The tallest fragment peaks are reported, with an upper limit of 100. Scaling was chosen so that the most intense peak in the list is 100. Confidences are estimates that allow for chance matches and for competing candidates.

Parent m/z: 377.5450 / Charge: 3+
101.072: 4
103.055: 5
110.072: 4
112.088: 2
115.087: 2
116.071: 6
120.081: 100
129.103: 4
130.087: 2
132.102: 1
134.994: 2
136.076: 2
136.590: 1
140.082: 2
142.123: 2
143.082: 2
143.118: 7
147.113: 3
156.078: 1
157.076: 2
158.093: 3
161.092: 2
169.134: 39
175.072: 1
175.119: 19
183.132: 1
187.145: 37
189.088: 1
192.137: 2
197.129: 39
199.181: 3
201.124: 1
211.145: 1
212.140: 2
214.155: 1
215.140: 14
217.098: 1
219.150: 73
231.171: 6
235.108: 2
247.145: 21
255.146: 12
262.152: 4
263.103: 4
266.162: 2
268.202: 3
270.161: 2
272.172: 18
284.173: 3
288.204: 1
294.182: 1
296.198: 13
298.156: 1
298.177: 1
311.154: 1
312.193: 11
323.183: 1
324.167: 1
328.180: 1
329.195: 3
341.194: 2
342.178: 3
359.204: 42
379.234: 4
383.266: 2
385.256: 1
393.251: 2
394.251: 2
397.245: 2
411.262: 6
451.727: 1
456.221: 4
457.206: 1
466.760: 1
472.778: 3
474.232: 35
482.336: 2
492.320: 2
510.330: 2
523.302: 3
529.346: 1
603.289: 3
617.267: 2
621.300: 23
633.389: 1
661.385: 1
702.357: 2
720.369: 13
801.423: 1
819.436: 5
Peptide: TLPVVFDSPR, confident, 99%
Molecular formula: C52H83N13O15
Calculated mass: 1129.6132 Da
Explained intensity: 77%
Backbone bonds with an ion: 8 of 9
Residues whose order the peaks leave open: T1-L2
Fragment annotation:
- imm(F), 120.081
- VF-CO internal, 219.150
- y3, 359.204
- b2-H2O, 197.129
- a2, 187.145
- y4, 474.232
- y5, 621.300
- VF internal, 247.145
- y1, 175.119
- y2, 272.172
- b2, 215.140
- PVV internal, 296.198
- y6, 720.369
- y2-NH3, 255.146
- b3, 312.193
- b4, 411.262
- y7, 819.436
- y4-H2O, 456.221
- FD internal, 263.103
- y1-NH3, 158.093
- y3-NH3, 342.178
- y5-H2O, 603.289
- a4, 383.266
- FD-CO internal, 235.108
- y3-H2O, 341.194
- b4-H2O, 393.251
- b5, 510.330
- y6-H2O, 702.357
- b5-H2O, 492.320
- imm(R-NH3), 112.088
- a5, 482.336
- b3-H2O, 294.182
- y4-NH3, 457.206
- y5^2, 311.154
- LP internal, 211.145
- y2^2, 136.590
- y7-H2O, 801.423

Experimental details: Species: Homo sapiens. Peptides were produced with trypsin as the protease. The peptide ions were fragmented by HCD.